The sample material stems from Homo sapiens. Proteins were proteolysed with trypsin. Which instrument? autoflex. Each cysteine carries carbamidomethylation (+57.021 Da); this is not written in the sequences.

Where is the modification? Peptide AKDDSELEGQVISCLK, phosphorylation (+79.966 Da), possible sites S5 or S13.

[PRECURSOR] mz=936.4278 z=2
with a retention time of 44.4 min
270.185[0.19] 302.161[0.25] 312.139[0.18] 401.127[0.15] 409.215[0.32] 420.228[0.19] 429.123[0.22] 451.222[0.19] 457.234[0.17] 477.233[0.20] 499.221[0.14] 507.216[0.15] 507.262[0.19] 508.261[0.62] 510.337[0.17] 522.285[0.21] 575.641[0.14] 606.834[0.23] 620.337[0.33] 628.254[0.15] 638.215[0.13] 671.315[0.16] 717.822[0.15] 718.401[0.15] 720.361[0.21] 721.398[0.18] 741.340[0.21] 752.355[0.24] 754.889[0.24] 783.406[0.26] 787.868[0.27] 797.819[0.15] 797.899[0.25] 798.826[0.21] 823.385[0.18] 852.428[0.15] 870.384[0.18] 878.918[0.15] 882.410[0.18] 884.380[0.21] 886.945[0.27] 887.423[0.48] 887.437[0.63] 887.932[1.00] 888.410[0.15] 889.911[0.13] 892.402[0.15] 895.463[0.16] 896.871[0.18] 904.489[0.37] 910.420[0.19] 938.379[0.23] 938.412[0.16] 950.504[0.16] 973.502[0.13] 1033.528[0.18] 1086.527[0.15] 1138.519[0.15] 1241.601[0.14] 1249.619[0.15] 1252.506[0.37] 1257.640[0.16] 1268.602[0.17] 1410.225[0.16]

It is on S5, making the peptide AKDDS(ph)ELEGQVISCLK. The fragment evidence, y_5 at 620.337, y_8 at 904.489 and b_11 at 1252.506, agrees with S5 but not with S13.

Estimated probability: 99%
Matched peaks: 420.228 [y_3], 499.221 [b_5-H3PO4], 507.262 [y_4], 508.261 [y_9-H2O++], 620.337 [y_5], 628.254 [b_6-H3PO4], 717.822 [b_13-H2O++], 741.340 [b_7-H3PO4], 787.868 [y_14-H3PO4++], 797.819 [b_14-H2O++], 870.384 [b_8-H3PO4], 887.437 [parent-H3PO4++], 887.932 [parent-H3PO4++ M+1], 892.402 [y_15-NH3++], 904.489 [y_8], 1033.528 [y_9], 1252.506 [b_11], 1257.640 [y_11-H2O]